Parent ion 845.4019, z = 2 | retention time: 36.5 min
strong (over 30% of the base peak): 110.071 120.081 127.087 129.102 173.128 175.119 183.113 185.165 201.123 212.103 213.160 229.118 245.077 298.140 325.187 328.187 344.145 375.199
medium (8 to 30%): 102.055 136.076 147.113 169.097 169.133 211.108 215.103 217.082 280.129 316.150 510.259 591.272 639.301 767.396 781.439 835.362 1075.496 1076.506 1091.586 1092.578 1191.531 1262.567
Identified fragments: 175.119 [y1 +R], 375.199 [y3 +AE], 591.272 [y5 +TD], 1075.496 [y9], 229.118 [b2 +EV], 316.150 [b3 +S], 211.108 [b2-H2O], 298.140 [b3-H2O], 102.055 [a1], 201.123 [a2]
Putative peptide: EVSLADLQNETDAER (moderate, 80%)
Precursor neutral mass: 1688.789 Da

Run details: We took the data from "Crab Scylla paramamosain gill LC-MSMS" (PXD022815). organism=Scylla paramamosain. Proteins were proteolysed with trypsin. Fragmentation was carried out by HCD, with Orbitrap Fusion Lumos as the instrument.